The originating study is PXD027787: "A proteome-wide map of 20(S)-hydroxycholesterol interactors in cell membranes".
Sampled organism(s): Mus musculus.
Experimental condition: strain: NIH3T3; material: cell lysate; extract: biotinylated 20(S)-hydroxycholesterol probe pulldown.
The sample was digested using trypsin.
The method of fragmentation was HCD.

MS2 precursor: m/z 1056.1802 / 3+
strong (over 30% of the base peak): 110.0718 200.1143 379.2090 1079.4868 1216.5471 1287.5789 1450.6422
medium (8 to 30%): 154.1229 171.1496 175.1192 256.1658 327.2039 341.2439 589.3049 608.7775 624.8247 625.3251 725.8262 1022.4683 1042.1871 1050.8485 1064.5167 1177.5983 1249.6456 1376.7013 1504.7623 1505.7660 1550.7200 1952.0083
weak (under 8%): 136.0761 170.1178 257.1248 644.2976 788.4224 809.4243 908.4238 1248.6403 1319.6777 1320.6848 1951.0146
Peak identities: 110.0718 = immonium H | 136.0761 = immonium Y | 175.1192 = y(1) | 200.1143 = b(1) | 256.1658 = internal LAA | 257.1248 = internal QQ | 379.2090 = y(3) | 589.3049 = b(9)(2+) | 608.7775 = y(12)(2+) | 624.8247 = b(10)(2+) | 625.3251 = b(10)(2+)+i | 644.2976 = y(13)(2+) | 725.8262 = y(14)(2+) | 809.4243 = b(14)(2+) | 908.4238 = y(8) | 1022.4683 = y(10) | 1064.5167 = b(8) | 1079.4868 = y(11) | 1177.5983 = b(9) | 1216.5471 = y(12) | 1248.6403 = b(10) | 1287.5789 = y(13) | 1319.6777 = b(11) | 1320.6848 = b(11)+i | 1376.7013 = b(12) | 1450.6422 = y(14) | 1504.7623 = b(13) | 1505.7660 = b(13)+i | 1951.0146 = b(17) | 1952.0083 = b(17)+i
Top candidate: [+43.0058]-RPYFLQSELAAGQLVYAHGGGGTQQDGFR
Reliability: 0.30
Alternatives: anything else [0.70]
Measured neutral mass: 3165.519 Da